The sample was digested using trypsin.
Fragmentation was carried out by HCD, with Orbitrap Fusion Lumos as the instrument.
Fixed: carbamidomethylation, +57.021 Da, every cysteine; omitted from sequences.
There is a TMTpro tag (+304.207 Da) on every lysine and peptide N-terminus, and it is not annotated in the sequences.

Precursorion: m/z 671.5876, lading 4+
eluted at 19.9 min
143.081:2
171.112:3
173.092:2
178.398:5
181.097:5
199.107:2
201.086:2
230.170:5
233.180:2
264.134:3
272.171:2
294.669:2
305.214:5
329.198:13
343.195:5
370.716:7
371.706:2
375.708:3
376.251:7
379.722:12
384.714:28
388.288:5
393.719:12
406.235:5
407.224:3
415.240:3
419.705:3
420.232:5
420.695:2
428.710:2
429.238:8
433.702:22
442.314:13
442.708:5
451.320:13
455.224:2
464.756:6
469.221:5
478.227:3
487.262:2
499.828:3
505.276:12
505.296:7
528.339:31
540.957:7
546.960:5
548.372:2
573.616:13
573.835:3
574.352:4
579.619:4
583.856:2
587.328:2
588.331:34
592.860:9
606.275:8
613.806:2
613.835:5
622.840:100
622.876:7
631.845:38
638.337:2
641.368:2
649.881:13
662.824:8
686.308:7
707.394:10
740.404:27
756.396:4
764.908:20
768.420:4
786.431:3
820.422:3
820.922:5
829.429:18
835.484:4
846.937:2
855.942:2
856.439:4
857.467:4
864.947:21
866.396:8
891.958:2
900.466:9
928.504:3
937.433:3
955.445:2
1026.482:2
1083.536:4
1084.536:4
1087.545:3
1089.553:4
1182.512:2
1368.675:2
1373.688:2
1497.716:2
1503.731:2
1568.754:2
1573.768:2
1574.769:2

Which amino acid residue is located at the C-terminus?
K (lysine).

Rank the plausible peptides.
AET[+79.9663]PTAAEDDNEGDKK (prob. 0.99)

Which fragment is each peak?
305.214 -> tag ion; 376.251 -> b1; 442.314 -> y2++; 451.320 -> y1; 499.828 -> y3++; 505.296 -> b2; 528.339 -> y4++; 583.856 -> y5-H2O++; 588.331 -> b3-H3PO4; 592.860 -> y5++; 641.368 -> y6-NH3++; 649.881 -> y6++; 686.308 -> b3; 707.394 -> y7++; 756.396 -> y8-NH3++; 764.908 -> y8++; 786.431 -> b5-H3PO4; 820.422 -> y9-H2O++; 820.922 -> y9-NH3++; 829.429 -> y9++; 855.942 -> y10-H2O++; 856.439 -> y10-NH3++; 857.467 -> b6-H3PO4; 864.947 -> y10++; 866.396 -> b5-H2O; 891.958 -> y11-NH3++; 900.466 -> y11++; 928.504 -> b7-H3PO4; 937.433 -> b6-H2O; 955.445 -> b6; 1026.482 -> b7

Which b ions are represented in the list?
b1, b2, b3, b6 and b7.